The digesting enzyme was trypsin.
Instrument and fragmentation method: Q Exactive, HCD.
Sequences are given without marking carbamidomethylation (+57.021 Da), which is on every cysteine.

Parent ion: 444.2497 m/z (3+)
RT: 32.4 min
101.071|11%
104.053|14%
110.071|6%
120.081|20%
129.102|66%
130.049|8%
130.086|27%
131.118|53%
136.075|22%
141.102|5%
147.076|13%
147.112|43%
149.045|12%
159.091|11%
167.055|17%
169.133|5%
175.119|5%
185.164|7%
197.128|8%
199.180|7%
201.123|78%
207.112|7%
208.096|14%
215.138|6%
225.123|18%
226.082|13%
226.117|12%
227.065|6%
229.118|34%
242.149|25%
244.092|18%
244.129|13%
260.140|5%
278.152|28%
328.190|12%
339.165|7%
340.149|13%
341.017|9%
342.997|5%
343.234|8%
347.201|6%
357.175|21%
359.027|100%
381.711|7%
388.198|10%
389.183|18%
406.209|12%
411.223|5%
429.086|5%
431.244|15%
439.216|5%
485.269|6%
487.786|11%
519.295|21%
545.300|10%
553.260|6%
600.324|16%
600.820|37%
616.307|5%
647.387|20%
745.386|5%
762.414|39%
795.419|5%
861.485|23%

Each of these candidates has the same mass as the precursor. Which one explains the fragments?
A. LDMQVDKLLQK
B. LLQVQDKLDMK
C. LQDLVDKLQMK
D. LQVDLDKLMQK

The answer is C.

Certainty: 99%
Fragment annotation: {"147.112": "y1 +K", "278.152": "y2 +M", "406.209": "y3 +Q", "519.295": "y4 +L", "647.387": "y5 +K", "762.414": "y6 +D", "381.711": "y6++", "861.485": "y7 +V", "431.244": "y7++", "487.786": "y8++ +L", "545.300": "y9++ +D", "242.149": "b2 +LQ", "357.175": "b3 +D", "129.102": "y1-H2O", "130.086": "y1-NH3", "260.140": "y2-H2O", "388.198": "y3-H2O", "389.183": "y3-NH3", "745.386": "y6-NH3", "600.324": "y10-H2O++", "600.820": "y10-NH3++", "225.123": "b2-NH3", "339.165": "b3-H2O", "340.149": "b3-NH3", "795.419": "b7-NH3", "485.269": "internal-DKLQ", "101.071": "Q immonium", "104.053": "M immonium"}